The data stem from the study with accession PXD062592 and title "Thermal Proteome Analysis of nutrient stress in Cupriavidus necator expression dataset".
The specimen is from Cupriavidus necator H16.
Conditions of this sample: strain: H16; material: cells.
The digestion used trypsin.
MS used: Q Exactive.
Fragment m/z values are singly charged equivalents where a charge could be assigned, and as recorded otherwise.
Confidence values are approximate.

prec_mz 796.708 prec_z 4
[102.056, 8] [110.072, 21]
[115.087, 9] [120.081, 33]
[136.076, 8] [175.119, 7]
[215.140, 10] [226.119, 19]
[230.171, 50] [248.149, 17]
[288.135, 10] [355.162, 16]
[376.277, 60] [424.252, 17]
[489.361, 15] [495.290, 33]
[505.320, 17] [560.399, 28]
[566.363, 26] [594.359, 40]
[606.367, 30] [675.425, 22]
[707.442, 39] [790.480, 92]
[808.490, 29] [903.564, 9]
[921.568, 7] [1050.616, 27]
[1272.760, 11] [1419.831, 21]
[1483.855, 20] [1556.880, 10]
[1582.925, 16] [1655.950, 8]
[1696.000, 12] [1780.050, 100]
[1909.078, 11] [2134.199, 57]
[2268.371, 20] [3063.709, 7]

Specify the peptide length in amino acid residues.
23 residues in total.

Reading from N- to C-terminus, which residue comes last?
That is lysine (K).

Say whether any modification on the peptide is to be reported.
Yes. Modification entry: a TMT 6/10/11-plex tag on the N-terminus, a TMT 6/10/11-plex tag on K14 and a TMT 6/10/11-plex tag on K23.

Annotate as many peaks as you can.
376.277: y1 +K[+229.1629]; 489.361: y2 +I; 560.399: y3 +A; 675.425: y4 +D; 1780.050: y12; 1909.078: y13 +E; 2134.199: y15 +PQ; 424.252: b2 +[+229.1629]-GH; 495.290: b3 +A; 248.149: b3++; 594.359: b4 +V; 707.442: b5 +I; 808.490: b6 +T; 921.568: b7 +L; 1050.616: b8 +E; 790.480: b6-H2O; 903.564: b7-H2O; 566.363: a4; 215.140: internal-IT; 226.119: internal-PQ; 355.162: internal-EPQ; 102.056: E immonium; 110.072: H immonium; 120.081: F immonium; 230.171: intact tag

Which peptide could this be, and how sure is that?
[+229.1629]-GHAVITLEPQEPGK[+229.1629]GFEFIDAIK[+229.1629]
Certainty: 99%
Alternative assignments: none

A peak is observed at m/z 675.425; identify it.
That peak, m/z 675.425, is y4: the last 4 residues (DAIK), charge 1+.

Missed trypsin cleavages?
1, after K14.